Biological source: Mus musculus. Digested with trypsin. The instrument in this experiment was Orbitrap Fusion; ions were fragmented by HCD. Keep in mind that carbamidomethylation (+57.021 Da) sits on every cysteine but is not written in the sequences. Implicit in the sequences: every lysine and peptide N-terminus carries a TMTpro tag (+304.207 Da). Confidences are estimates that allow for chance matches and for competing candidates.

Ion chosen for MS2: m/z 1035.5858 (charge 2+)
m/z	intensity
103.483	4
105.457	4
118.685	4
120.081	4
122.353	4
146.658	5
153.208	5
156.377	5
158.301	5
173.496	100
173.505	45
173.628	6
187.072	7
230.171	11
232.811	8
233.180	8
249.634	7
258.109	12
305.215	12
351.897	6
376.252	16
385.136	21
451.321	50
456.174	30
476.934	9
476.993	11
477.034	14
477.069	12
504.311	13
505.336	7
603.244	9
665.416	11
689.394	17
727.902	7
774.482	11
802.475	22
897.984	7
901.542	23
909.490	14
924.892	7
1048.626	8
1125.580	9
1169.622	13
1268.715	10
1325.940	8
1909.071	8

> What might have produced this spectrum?
1. AQQGIVFLDEVDK: fairly confident

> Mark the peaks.
y1+ 451.321 | b6+ 901.542 | b5+ 802.475 | b4+ 689.394 | b1+ 376.252 | y5+ 909.490 | b2+ 504.311 | y7+ 1169.622 | whole tag 305.215 | y3+ 665.416 | a5+ 774.482 | y8+ 1268.715 | b7+ 1048.626 | imm(F) 120.081

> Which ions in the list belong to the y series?
y1, y3, y5, y7 and y8.

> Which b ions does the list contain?
b1, b2, b4, b5, b6 and b7.

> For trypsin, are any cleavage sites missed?
None were missed.